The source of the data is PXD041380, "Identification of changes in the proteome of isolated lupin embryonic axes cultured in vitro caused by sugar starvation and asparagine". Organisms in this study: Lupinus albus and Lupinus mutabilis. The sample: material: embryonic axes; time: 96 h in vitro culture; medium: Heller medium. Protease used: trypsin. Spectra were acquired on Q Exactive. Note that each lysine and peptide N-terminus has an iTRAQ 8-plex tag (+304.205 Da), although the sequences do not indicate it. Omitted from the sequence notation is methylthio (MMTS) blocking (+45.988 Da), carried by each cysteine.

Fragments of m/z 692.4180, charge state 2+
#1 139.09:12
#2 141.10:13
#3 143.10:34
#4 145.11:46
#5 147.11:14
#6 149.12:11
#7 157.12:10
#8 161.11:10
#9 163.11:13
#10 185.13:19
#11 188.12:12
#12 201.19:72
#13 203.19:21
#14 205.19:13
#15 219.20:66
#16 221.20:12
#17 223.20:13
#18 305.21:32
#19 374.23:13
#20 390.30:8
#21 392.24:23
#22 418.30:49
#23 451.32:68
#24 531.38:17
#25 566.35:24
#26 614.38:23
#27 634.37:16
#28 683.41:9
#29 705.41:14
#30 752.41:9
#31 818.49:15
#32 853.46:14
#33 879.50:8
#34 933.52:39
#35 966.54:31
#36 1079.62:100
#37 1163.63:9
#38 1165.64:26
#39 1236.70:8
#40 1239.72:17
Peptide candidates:
* ILTADDK, probability 0.95
Mods: only the fixed ones; Calculated mass: 1382.8231 Da; Mass error: -1.2 ppm; Bonds covered: 5 of 6
Peak annotations: y1 = 451.32, y2 = 566.35, y4 = 752.41, y5 = 853.46, y6 = 966.54, b1 = 418.30, b2 = 531.38, b5 = 818.49, b6 = 933.52, a1 = 390.30, precursor-H2O(2+) = 683.41, intact tag = 305.21